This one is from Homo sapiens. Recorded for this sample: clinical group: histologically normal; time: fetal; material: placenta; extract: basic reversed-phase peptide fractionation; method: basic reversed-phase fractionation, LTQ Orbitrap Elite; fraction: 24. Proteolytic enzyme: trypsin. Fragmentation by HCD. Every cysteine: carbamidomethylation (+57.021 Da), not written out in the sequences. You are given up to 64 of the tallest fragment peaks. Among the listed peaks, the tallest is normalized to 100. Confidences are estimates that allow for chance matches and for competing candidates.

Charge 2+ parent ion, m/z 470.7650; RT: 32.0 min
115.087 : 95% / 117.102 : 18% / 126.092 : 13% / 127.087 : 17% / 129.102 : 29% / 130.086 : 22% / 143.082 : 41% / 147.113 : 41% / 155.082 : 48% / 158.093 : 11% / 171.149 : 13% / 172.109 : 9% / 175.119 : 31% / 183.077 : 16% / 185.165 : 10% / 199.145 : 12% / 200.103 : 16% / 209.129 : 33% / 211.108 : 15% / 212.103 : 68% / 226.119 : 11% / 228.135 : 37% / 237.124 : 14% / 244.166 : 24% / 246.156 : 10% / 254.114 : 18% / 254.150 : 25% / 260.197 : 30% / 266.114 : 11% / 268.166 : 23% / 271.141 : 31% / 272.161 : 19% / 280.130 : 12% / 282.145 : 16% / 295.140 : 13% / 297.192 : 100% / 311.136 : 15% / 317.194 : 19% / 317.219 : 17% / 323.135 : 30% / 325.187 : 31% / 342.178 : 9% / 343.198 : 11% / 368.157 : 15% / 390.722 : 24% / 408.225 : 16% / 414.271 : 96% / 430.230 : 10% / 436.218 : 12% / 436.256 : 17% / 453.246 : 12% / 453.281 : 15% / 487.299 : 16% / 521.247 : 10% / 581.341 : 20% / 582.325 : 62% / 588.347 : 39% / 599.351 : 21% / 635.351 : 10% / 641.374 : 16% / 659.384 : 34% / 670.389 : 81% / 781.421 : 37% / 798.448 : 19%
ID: [Carbamyl]-VQAQGPGLK (confidence 99%)
Precursor error: +1.8 ppm; Share of listed intensity explained: 46%; Cleavages seen: 7 of 8; Species: Homo sapiens; Neutral mass: 939.515 Da; Order not shown by the fragments: Q4-G5
Peak identities: 115.087 (a1) | 129.102 (y1-H2O) | 130.086 (y1-NH3) | 143.082 (b1) | 147.113 (y1) | 212.103 (internal GPG) | 254.114 (b2-NH3) | 260.197 (y2) | 268.166 (internal PGL) | 271.141 (b2) | 317.219 (y3) | 325.187 (internal GPGL) | 342.178 (b3) | 414.271 (y4) | 582.325 (y6-NH3) | 599.351 (y6) | 670.389 (y7) | 781.421 (y8-NH3) | 798.448 (y8)